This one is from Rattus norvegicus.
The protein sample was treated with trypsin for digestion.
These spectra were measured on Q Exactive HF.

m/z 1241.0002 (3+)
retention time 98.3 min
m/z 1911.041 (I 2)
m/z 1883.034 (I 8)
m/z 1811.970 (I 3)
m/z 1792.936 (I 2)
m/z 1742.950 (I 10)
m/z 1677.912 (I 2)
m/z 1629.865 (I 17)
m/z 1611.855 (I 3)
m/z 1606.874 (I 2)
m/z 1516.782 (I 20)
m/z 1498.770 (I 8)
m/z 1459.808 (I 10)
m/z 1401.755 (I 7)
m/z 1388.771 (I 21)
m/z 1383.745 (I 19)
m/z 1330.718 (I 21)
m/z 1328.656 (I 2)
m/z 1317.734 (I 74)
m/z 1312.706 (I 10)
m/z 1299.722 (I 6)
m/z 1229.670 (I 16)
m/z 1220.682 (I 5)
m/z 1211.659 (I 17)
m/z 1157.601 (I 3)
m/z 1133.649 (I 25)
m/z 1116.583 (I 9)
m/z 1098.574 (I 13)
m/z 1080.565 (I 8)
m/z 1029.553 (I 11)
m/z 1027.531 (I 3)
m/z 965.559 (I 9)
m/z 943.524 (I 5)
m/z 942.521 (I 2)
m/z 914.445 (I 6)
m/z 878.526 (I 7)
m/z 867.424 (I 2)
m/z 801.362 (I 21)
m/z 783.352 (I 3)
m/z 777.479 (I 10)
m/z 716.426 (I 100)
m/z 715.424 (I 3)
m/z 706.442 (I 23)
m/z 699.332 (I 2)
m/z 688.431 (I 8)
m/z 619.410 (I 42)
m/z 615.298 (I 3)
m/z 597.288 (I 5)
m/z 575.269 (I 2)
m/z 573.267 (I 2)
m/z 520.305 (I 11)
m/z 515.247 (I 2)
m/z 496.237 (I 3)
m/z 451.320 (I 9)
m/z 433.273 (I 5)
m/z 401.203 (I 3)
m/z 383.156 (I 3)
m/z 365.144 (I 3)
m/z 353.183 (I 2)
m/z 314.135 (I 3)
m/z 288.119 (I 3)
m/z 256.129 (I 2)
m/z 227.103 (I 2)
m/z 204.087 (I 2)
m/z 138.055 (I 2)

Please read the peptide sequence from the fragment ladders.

Precursor (3+) at m/z 1241.0002: neutral mass 3719.979 Da.

Here is the y series, read from the C-terminus and starting from water plus a proton (19.018):
y1 451.320: +432.302 = K(+304.21)
y3 619.410: +168.090 = a gap, perhaps A + P
y4 706.442: +87.032 = S
y5 777.479: +71.037 = A
y6 878.526: +101.047 = T
y7 965.559: +87.033 = S
y9 1133.649: +168.090 = a gap, perhaps A + P
y10 1220.682: +87.033 = S
y11 1317.734: +97.052 = P
y12 1388.771: +71.037 = A
y13 1459.808: +71.037 = A
y14 1606.874: +147.066 = F
y15 1677.912: +71.038 = A
y16 1792.936: +115.024 = D
The whole peptide (MH+) lies 1928.05 above the last y ion, matching a stretch of undetermined residues

Take a proton (1.007) as the start and read the b series from the N-terminus:
b(n) 433.273: +432.266 = a gap, perhaps Q, or A + G, after taking off the terminal +304.21
b(n) 520.305: +87.032 = S
b(n) 716.426: +196.121 = a gap, perhaps P + V
b(n) 942.521: +226.095 = a gap, perhaps E + P
b(n) 1029.553: +87.032 = S
b(n) 1116.583: +87.030 = S
b(n) 1229.670: +113.087 = L/I
b(n) 1330.718: +101.048 = T
b(n) 1401.755: +71.037 = A
b(n) 1516.782: +115.027 = D
b(n) 1629.865: +113.083 = L/I
b(n) 1742.950: +113.085 = L/I

Between the cleavages of b 1742.950 and y 1792.936, by the precursor mass: 186.11 = a gap, perhaps S + V

These singly charged ions give only part of the sequence: [432.266]S[196.121][226.095]SSLTADLL[186.11]DAFAAPS[168.090]STAS[168.090]K[TMTpro]. L stands for leucine or isoleucine, which have the same mass.

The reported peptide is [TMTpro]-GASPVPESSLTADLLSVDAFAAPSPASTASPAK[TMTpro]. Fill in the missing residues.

Gap 432.266 -> [TMTpro]-GA (432.266)
Gap 196.121 -> PV (196.121)
Gap 226.095 -> PE (226.095)
Gap 186.11 -> SV (186.100)
Gap 168.090 -> PA (168.090)
Gap 168.090 -> PA (168.090)
Total: 3719.975 Da calculated, 3719.979 Da from the precursor.

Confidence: 99%
Assignments: 227.103 int(PE); 256.129 int(ASP); 288.119 int(TAD); 314.135 int(PES); 353.183 int(APSP); 401.203 int(LTAD); 433.273 b2; 451.320 y1; 515.247 int(PASTAS); 520.305 b3; 597.288 int(PVPESS); 615.298 int(PESSLT); 619.410 y3; 688.431 y4-H2O; 706.442 y4; 716.426 b5; 777.479 y5; 878.526 y6; 942.521 b7; 965.559 y7; 1029.553 b8; 1098.574 b9-H2O; 1116.583 b9; 1133.649 y9; 1211.659 b10-H2O; 1220.682 y10; 1229.670 b10; 1299.722 y11-H2O; 1312.706 b11-H2O; 1317.734 y11; 1330.718 b11; 1383.745 b12-H2O; 1388.771 y12; 1401.755 b12; 1459.808 y13; 1498.770 b13-H2O; 1516.782 b13; 1606.874 y14; 1611.855 b14-H2O; 1629.865 b14; 1677.912 y15; 1742.950 b15; 1792.936 y16; 1811.970 b16-H2O; 1911.041 b17-H2O